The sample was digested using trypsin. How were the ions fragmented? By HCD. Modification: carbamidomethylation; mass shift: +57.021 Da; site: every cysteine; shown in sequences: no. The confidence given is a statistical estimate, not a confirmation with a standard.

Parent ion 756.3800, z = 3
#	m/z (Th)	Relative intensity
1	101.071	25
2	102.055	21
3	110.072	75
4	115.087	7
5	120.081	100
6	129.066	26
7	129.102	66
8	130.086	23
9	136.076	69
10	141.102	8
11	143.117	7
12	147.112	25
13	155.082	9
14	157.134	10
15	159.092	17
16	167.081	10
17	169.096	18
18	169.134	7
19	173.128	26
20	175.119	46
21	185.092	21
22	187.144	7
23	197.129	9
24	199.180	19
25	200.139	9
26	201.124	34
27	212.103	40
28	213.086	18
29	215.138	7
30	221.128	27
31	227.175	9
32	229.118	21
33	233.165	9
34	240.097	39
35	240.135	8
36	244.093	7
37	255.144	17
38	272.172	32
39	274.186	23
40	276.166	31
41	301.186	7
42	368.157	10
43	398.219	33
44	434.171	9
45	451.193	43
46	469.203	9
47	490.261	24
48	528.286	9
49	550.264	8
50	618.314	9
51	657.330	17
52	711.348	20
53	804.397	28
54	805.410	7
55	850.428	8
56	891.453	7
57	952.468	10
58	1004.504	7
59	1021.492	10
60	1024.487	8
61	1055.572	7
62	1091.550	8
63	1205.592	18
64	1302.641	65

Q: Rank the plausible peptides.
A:
  (pyro)-QQQTVFIHPNSSLFEQQPR, 0.99

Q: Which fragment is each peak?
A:
  101.071 immonium Q
  102.055 immonium E
  110.072 immonium H
  120.081 immonium F
  173.128 TV-CO internal
  175.119 y1
  201.124 TV internal
  212.103 a2
  240.097 b2
  255.144 y2-NH3
  272.172 y2
  368.157 b3
  398.219 FIH internal
  451.193 b4-H2O
  469.203 b4
  528.286 y4
  550.264 b5-H2O
  657.330 y5
  711.348 y12-H2O^2
  804.397 y6
  850.428 y14^2
  891.453 y15-NH3^2
  1004.504 y8
  1091.550 y9
  1205.592 y10
  1302.641 y11

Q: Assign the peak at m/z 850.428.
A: What appears at m/z 850.428 is y14^2, namely the last 14 residues (FIHPNSSLFEQQPR), charge 2+.

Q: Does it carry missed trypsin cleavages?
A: There are none.

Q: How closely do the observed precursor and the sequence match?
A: Theoretical m/z 756.3783; mass error +2.2 ppm.

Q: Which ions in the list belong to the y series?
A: y1, y2, y4, y5, y6, y8, y9, y10, y11 and y14.